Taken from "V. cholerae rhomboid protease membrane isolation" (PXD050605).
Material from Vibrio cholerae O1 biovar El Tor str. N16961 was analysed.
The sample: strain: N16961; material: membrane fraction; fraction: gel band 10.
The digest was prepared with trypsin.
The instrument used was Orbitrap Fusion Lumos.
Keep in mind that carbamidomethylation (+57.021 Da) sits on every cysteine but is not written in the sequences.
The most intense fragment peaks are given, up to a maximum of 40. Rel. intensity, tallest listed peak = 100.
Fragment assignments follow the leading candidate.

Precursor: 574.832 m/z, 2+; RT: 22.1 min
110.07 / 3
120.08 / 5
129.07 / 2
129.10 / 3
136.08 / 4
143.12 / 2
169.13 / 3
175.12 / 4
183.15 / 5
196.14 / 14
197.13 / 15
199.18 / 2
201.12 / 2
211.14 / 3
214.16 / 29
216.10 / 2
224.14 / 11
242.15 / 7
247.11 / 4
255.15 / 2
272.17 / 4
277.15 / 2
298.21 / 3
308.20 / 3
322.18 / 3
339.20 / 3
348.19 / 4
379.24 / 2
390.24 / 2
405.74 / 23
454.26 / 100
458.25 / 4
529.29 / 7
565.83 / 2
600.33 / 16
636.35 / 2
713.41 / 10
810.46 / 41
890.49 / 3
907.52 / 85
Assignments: y1 175.12 | y2 272.17 | y3 458.25 | y4 529.29 | y5 600.33 | y6 713.41 | y7 810.46 | y7^2 405.74 | y8 907.52 | y8^2 454.26 | b2 242.15 | b3 339.20 | y2-NH3 255.15 | y8-NH3 890.49 | b2-H2O 224.14 | b3-NH3 322.18 | a2 214.16 | precursor-H2O^2 565.83 | int. LP-CO 183.15 | int. LP 211.14 | int. LPP 308.20 | int. PPLA 379.24 | int. PPLAAW 636.35
Sequences that fit:
1. QLPPLAAWPR - firm
Modified residues: none
Elemental formula: C55H85N15O12
Calculated mass: 1147.6502 Da
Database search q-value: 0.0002
Order taken from the database: Q1-L2